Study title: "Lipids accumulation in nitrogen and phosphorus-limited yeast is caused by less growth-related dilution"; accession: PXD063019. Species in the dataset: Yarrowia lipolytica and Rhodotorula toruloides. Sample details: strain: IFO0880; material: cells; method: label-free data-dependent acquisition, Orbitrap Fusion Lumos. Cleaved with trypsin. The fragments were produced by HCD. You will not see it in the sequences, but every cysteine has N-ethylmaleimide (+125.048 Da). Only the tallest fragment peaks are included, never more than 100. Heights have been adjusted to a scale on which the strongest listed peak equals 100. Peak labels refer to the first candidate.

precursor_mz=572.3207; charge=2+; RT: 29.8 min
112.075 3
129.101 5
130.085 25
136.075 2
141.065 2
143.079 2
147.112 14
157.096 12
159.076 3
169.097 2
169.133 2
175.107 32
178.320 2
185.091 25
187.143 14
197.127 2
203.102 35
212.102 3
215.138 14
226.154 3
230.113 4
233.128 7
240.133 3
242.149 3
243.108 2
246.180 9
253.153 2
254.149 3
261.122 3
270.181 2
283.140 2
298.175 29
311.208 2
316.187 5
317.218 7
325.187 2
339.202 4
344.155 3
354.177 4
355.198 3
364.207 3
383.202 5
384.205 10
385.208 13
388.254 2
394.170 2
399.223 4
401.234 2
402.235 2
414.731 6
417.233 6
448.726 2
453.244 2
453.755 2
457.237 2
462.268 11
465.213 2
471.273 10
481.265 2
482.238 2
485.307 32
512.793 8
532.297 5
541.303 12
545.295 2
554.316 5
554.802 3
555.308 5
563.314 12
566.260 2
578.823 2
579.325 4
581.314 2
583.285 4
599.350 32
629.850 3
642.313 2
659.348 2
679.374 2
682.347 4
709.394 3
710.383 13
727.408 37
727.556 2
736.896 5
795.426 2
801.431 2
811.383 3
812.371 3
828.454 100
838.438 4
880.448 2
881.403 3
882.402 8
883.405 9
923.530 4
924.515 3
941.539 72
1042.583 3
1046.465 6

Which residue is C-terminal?
K, lysine.

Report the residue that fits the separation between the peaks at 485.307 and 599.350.
It works out to 114.043, which fits asparagine (N) (residue mass 114.043).

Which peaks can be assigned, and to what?
147.112: y1+; 246.180: y2+; 317.218: y3+; 388.254: y4+; 485.307: y5+; 599.350: y6+; 727.408: y7+; 364.207: y7++; 828.454: y8+; 414.731: y8++; 941.539: y9+; 471.273: y9++; 1042.583: y10+; 203.102: b2+; 316.187: b3+; 417.233: b4+; 545.295: b5+; 129.101: y1-H2O+; 130.085: y1-NH3+; 710.383: y7-NH3+; 923.530: y9-H2O+; 924.515: y9-NH3+; 462.268: y9-H2O++; 512.793: y10-H2O++; 185.091: b2-H2O+; 298.175: b3-H2O+; 399.223: b4-H2O+; 642.313: b6-NH3+; 880.448: b9-H2O+; 175.107: a2+; 563.314: precursor-H2O++; 169.097: PA internal; 187.143: TL-CO internal; 197.127: TL-H2O internal; 212.102: NP internal; 215.138: TL internal; 230.113: TQ internal; 240.133: PAA internal; 242.149: AAV internal; 243.108: QN internal; 283.140: NPA internal; 339.202: PAAV internal; 344.155: TQN internal; 354.177: NPAA internal; 457.237: LTQN internal

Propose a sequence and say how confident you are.
TTLTQNPAAVK
Reliability: firm

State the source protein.
Coatomer subunit beta (RHTO0S_03e13058g, A0A061AVL1, Rhodotorula toruloides), residues 276 to 286; it is shared, with other genes numbering 2.

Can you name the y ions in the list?
y1, y2, y3, y4, y5, y6, y7, y8, y9 and y10.

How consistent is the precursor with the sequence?
Theory gives m/z 572.3220; the error is then -2.4 ppm.

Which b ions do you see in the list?
b2, b3, b4 and b5.